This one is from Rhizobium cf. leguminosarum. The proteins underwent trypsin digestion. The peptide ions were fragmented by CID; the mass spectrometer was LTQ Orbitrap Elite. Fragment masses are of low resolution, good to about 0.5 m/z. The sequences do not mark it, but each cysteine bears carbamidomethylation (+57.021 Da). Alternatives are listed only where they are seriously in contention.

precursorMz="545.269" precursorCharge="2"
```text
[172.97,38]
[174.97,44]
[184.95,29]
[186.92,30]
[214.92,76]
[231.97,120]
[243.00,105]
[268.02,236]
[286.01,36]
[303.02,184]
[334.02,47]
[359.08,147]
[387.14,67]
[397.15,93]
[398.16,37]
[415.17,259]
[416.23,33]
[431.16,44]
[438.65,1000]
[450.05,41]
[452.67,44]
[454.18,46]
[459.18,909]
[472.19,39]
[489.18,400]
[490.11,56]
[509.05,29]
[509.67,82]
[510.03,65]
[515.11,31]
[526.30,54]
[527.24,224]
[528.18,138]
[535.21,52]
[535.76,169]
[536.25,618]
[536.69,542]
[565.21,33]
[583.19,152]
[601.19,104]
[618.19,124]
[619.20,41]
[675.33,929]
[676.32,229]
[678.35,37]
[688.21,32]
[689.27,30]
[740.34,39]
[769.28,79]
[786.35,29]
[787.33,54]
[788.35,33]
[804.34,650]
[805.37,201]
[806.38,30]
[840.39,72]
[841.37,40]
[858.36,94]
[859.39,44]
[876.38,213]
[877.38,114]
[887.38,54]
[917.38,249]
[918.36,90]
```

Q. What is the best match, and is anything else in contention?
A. ATIEGEWAGR - 0.99

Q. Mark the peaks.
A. {"b2": 172.97, "y1": 174.97, "y2": 231.97, "b3-H2O": 268.02, "y3": 303.02, "a4": 387.14, "b4-H2O": 397.15, "b4": 415.17, "b4 13C": 416.23, "b5-H2O": 454.18, "y8^2": 459.18, "y4": 489.18, "y4 13C": 490.11, "y9^2": 509.67, "precursor-H2O^2": 536.25, "b6-H2O": 583.19, "b6": 601.19, "y5": 618.19, "y5 13C": 619.20, "y6": 675.33, "y6 13C": 676.32, "b7-H2O": 769.28, "y7-H2O": 786.35, "b7": 787.33, "b7 13C": 788.35, "y7": 804.34, "y7 13C": 805.37, "b8-H2O": 840.39, "b8-H2O 13C": 841.37, "b8": 858.36, "b8 13C": 859.39, "a9": 887.38, "y8": 917.38, "y8 13C": 918.36}

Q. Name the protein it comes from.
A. Glyoxalase (A4A59_13000, A0A154IPP1, Rhizobium leguminosarum), residues 34 to 43 (other genes whose proteins hold it: 8).

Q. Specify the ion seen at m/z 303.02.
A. What appears at m/z 303.02 is y3, namely the last 3 residues (AGR), charge 1+.